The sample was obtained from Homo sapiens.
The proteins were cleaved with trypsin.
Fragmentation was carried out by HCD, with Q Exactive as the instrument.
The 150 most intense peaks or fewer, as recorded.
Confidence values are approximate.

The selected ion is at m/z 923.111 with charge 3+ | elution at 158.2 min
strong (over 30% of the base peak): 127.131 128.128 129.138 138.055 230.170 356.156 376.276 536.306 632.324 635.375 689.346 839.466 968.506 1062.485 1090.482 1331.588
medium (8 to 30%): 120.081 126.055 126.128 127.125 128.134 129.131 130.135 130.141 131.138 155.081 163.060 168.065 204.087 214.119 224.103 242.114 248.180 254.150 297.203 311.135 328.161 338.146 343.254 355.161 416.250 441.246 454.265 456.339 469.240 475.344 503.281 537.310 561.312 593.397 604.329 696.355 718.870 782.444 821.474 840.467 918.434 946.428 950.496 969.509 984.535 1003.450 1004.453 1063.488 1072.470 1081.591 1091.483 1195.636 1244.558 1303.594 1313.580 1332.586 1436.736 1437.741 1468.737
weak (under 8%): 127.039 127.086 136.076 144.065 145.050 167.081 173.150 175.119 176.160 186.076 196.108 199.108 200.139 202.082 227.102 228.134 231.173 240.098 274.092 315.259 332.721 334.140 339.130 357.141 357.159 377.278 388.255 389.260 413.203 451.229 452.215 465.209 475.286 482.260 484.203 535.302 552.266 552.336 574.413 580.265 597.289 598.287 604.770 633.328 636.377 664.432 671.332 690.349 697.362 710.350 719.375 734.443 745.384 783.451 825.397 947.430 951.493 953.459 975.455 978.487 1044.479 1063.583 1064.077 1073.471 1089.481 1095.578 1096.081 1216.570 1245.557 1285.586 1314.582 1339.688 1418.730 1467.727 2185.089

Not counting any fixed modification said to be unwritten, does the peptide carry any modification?
Reportable modification: yes; a TMT 6/10/11-plex tag on the N-terminus, carbamidomethylation on C6, carbamidomethylation on C21 and a TMT 6/10/11-plex tag on K22.

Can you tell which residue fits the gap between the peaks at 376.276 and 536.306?
A difference of 160.030 is observed; it matches cysteine (C) with carbamidomethylation, residue mass 160.031.

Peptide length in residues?
The peptide has 22 residues.

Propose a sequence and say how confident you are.
(tmt)-WSEGPC(cam)GSPGSPGSNIEGFVC(cam)K(tmt)
Probability: 99%

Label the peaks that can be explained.
536.306 y2, 839.466 y5, 1090.482 b8, 968.506 y6, 230.170 tag ion, 376.276 y1, 635.375 y3, 689.346 b4, 127.131 reporter ion, 1062.485 a8, 632.324 b3, 356.156 internal PGSN, 1331.588 b11, 128.128 reporter ion, 129.138 reporter ion, 129.131 reporter ion, 1003.450 b7, 416.250 b1, 242.114 internal GSP, 1303.594 a11, 1072.470 b8-H2O, 969.509 y6 13C, 131.138 reporter ion, 469.240 internal PGSNI, 130.135 reporter ion, 128.134 reporter ion, 1091.483 b8 13C, 946.428 b6, 130.141 reporter ion, 1436.736 y11, 155.081 internal GP, 503.281 b2, 840.467 y5 13C, 1081.591 y7, 782.444 y4, 950.496 y6-H2O, 224.103 internal GSP-H2O, 126.128 reporter ion, 718.870 y11^2, 1332.586 b11 13C, 1063.488 a8 13C, 918.434 a6, 127.125 reporter ion, 1244.558 b10, 537.310 y2 13C, 1313.580 b11-H2O, 1437.741 y11 13C, 1195.636 y8, 604.329 a3, 120.081 Imm-F, 1004.453 b7 13C, 1314.582 b11-H2O 13C, 200.139 internal NI-CO, 1063.583 y7-H2O, 231.173 tag ion 13C, 975.455 a7, 633.328 b3 13C, 1073.471 b8-H2O 13C, 598.287 internal PGSNIE, 690.349 b4 13C, 719.375 y11^2 13C, 671.332 b4-H2O, 947.430 b6 13C, 377.278 y1 13C, 1245.557 b10 13C, 951.493 y6-H2O 13C, 334.140 internal EGF, 636.377 y3 13C, 388.255 a1, 1339.688 y10, 783.451 y4 13C, 127.086 internal GP-CO, 202.082 internal SN, 228.134 internal NI, 1418.730 y11-H2O, 475.286 a2, 357.159 internal PGSN 13C